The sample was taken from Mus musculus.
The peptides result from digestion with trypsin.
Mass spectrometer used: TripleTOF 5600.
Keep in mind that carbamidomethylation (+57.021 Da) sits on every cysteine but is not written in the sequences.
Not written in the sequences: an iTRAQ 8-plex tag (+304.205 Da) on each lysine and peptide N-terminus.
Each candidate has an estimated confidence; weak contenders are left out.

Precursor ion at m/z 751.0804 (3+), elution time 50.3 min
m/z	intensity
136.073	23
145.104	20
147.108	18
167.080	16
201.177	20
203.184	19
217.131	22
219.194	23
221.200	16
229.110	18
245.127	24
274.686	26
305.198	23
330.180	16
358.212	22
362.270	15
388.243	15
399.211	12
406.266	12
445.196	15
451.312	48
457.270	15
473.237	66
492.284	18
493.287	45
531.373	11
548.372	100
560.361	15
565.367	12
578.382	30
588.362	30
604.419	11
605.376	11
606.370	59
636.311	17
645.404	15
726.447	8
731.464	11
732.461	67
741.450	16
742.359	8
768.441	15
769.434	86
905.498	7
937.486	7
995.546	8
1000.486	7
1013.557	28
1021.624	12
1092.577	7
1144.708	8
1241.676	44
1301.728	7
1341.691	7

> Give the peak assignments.
451.312 is y1 +K; 548.372 is y2 +P; 274.686 is y2 2+; 732.461 is y4 +PS; 406.266 is b1 +T; 493.287 is b2 +S; 606.370 is b3 +I; 769.434 is b4 +Y; 1013.557 is b6 +PF; 1241.676 is b8 +LD; 358.212 is y4-NH3 2+; 588.362 is b3-H2O; 995.546 is b6-H2O; 578.382 is a3; 217.131 is internal PF-CO; 245.127 is internal PF; 473.237 is internal PFLD; 136.073 is imm Y

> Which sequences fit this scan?
TSIYPFLDFMPSPK
Confidence: firm

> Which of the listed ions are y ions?
y1, y2 and y4.

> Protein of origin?
Biotinidase (Btd, Q8CIF4), residues 100 to 113.

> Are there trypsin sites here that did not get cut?
Zero missed sites.

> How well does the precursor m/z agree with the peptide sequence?
From the calculated m/z, 751.0813, an error of -1.2 ppm follows.